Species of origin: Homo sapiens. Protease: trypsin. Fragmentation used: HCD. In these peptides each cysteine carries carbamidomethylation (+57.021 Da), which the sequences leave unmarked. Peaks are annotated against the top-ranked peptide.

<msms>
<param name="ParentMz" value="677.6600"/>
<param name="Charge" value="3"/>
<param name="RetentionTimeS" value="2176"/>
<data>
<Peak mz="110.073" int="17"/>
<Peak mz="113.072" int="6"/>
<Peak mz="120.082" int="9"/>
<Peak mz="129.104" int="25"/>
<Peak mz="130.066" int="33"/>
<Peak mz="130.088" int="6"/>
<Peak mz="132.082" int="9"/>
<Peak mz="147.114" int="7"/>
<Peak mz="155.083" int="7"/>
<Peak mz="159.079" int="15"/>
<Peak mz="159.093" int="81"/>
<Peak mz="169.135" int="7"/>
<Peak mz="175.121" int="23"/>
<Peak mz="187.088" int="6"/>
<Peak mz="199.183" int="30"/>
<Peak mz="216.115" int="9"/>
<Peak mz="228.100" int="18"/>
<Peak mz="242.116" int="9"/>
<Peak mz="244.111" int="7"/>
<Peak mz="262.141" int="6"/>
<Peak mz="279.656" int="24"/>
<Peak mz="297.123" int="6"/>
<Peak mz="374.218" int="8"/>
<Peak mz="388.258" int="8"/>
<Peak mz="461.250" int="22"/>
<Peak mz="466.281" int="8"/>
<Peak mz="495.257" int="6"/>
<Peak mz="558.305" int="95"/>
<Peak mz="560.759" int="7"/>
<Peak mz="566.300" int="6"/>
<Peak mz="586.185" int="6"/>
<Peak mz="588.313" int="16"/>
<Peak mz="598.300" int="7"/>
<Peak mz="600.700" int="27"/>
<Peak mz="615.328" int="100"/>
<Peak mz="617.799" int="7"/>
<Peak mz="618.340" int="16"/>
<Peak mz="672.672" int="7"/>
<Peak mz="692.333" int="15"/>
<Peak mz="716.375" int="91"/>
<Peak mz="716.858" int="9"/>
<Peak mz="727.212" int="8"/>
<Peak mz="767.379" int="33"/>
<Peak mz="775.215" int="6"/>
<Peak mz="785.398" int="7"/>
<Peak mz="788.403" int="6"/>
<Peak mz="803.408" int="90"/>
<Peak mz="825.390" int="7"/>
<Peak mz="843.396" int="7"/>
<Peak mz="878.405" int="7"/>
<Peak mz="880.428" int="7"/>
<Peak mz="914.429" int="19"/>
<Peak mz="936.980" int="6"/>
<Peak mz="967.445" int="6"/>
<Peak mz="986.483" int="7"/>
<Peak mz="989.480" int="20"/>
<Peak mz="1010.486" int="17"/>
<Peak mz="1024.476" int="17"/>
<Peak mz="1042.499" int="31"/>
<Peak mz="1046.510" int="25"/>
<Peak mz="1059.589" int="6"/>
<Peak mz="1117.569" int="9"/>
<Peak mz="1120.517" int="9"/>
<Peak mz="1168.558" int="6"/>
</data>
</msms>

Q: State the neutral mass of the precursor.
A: M = (m/z − 1.00728) × 3 = 2029.958 Da.

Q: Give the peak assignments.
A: 175.12 [y1], 374.22 [y4], 461.25 [y5], 558.31 [y6], 279.66 [y6²⁺], 615.33 [y7], 716.38 [y8], 803.41 [y9], 989.48 [y10], 1046.51 [y11], 159.08 [b2], 914.43 [b11], 1042.50 [b13], 598.30 [y7-NH3], 785.40 [y9-H2O], 228.10 [b3-H2O], 1024.48 [b13-H2O], 155.08 [int(GP)], 216.12 [int(GW-CO)], 242.12 [int(SGP)], 244.11 [int(GW)], 159.09 [immonium W]

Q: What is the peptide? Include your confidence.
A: ASSSSGPSGPVAGWSTGPSGAAR
Conf.: 0.99